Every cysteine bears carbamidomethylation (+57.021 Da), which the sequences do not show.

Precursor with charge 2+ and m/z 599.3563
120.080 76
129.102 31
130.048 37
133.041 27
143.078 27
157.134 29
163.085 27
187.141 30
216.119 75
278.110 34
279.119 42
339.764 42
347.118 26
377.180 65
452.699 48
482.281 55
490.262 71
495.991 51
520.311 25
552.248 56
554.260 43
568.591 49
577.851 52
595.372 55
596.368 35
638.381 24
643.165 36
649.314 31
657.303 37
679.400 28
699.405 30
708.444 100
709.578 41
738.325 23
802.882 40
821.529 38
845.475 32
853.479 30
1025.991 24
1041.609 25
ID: [Carbamyl]-FSVLLLHGIR - 0.85
Modifications: carbamylation on the N-terminus
Molecular formula: C56H92N16O13
Monoisotopic mass: 1196.7030 Da
Explained intensity: 34%
Bond coverage: 6 of 9
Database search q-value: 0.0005
Source protein: Putative protein-lysine deacylase ABHD14B (ABHD14B, Q96IU4)
Position in protein: 33-42
Interpreted peaks: 482.281 = y4, 595.372 = y5 +L, 708.444 = y6 +L, 821.529 = y7 +L, 278.110 = b2 +[Carbamyl]-FS, 377.180 = b3 +V, 490.262 = b4 +L, 853.479 = b7 +LLH, 163.085 = a1, 120.080 = immonium F

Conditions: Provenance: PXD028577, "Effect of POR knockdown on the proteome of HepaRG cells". The specimen is from Homo sapiens. Sample conditions: strain: HepaRG; material: differentiated HepaRG cells. Peptides were generated by digestion with trypsin. What were the spectra measured on? 6550 iFunnel Q-TOF LC/MS.